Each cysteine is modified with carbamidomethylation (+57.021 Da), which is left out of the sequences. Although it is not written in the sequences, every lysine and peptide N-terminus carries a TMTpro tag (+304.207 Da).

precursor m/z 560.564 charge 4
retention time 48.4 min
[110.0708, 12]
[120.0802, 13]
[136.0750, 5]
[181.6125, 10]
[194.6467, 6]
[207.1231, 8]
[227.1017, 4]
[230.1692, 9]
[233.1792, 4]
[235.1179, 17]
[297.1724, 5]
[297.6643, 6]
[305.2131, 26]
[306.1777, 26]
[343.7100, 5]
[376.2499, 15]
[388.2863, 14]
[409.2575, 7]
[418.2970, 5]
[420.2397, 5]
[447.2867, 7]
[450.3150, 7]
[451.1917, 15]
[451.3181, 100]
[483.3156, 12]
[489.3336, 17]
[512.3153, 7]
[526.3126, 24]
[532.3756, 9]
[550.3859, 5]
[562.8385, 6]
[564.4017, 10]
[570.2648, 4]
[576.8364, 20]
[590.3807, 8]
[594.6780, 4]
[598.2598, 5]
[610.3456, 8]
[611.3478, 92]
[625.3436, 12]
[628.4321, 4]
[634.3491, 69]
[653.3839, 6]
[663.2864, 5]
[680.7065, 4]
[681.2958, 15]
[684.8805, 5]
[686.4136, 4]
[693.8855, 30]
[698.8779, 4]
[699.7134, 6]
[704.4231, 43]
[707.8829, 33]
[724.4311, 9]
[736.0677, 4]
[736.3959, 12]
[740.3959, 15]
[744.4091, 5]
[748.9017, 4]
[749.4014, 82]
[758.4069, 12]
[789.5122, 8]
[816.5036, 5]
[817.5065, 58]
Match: ALTNLPHTDFTLCK
ID confidence: 0.99
Calculated mass: 2238.2328 Da
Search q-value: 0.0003
Protein: Eukaryotic translation initiation factor 3 subunit K (EIF3K, Q9UBQ5)
Fragment assignments:
ion	m/z
Imm-H	110.0708
Imm-F	120.0802
PH-28 internal	207.1231
PH internal	235.1179
y2-17^2	297.6643
tag ion	305.2131
y2^2	306.1777
b1	376.2499
PHTD internal	451.1917
y1	451.3181
b2	489.3336
b7^2	526.3126
b8^2	576.8364
b3	590.3807
PHTDF internal	598.2598
y2	611.3478
b9-18^2	625.3436
b9^2	634.3491
b4-18	686.4136
b10-18^2	698.8779
b4	704.4231
b10^2	707.8829
y3	724.4311
b11-18^2	749.4014
b11^2	758.4069
a5	789.5122
b5	817.5065

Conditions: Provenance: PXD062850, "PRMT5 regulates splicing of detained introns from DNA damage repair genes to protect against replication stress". Species sampled: Homo sapiens. The sample: material: Merkel cell carcinoma cells. Enzyme used for proteolysis: trypsin. Fragmentation was carried out by HCD, with Orbitrap Eclipse as the instrument.